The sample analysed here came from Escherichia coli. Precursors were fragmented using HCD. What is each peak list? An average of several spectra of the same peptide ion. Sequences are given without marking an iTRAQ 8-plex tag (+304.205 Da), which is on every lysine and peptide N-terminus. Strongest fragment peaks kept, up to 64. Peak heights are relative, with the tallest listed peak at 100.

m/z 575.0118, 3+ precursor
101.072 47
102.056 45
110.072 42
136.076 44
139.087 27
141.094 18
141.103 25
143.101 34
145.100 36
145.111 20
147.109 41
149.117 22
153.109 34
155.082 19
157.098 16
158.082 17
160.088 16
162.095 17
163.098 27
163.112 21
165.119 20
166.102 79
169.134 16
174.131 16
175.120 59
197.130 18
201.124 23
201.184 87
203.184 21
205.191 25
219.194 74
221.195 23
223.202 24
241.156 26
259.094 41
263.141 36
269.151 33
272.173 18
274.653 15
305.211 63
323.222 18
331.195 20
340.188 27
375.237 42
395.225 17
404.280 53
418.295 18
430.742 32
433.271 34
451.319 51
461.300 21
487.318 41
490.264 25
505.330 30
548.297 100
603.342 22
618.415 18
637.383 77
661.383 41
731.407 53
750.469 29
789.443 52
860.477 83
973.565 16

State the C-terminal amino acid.
Glutamate, written E.

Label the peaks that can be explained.
b2 (548.297), b5 (860.477), y3 (637.383), whole tag (305.211), b4 (789.443), immonium Q (101.072), immonium E (102.056), b3 (661.383), b1 (433.271), y4 (750.469), b6 (973.565)

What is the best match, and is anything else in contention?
{"QDLQALLGKE": "confident, 99%"}